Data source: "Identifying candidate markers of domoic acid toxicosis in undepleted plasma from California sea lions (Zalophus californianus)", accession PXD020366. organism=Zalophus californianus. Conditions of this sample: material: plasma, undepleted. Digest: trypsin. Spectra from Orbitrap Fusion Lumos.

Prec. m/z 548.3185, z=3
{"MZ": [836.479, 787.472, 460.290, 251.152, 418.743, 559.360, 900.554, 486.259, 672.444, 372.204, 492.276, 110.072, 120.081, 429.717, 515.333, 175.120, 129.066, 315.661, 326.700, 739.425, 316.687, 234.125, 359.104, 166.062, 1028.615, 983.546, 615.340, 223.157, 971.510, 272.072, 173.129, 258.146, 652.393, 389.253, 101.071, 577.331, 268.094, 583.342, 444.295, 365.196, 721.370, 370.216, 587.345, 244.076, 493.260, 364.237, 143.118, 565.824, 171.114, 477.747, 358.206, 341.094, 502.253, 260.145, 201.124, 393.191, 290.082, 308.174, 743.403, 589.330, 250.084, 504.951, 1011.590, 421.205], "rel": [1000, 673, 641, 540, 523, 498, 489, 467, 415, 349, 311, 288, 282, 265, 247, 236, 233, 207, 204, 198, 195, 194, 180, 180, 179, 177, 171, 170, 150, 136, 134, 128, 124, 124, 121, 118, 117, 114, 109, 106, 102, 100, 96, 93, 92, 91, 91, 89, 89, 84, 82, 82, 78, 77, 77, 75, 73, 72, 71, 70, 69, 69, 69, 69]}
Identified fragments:
- y7, 787.472
- y4, 460.290
- b2, 251.152
- y5, 559.360
- y8, 900.554
- b8²⁺, 486.259
- y6, 672.444
- b6²⁺, 372.204
- H immonium, 110.072
- y1, 175.120
- y9, 1028.615
- b5, 615.340
- a2, 223.157
- b8, 971.510
- y3, 389.253
- Q immonium, 101.071
- y10²⁺, 583.342
- internal HLN, 365.196
- a5, 587.345
- b3, 364.237
- internal VA-CO, 143.118
- internal VA, 171.114
- b8-NH3²⁺, 477.747
- internal HLNH, 502.253
- b5²⁺, 308.174
- b6, 743.403
- y9-NH3, 1011.590
Proposed peptide: LHLNHQLDLVATLR [confident]
Modified residues: none
Elemental formula: C73H123N23O20
Theoretical neutral mass: 1641.9315 Da
Precursor error: +1.3 ppm
Share of listed intensity explained: 50%
Bonds covered: 11 of 13
Protein: Alpha-2-antiplasmin isoform X1 (SERPINF2, A0A6J2B382)
Looks chimeric with: EC(cam)SLGLFPSHAVVAR/3 at m/z 548.28, with b2 290.082, y4 444.295, y5 515.333, y6 652.393, y7 739.425, y8 836.479, y9 983.546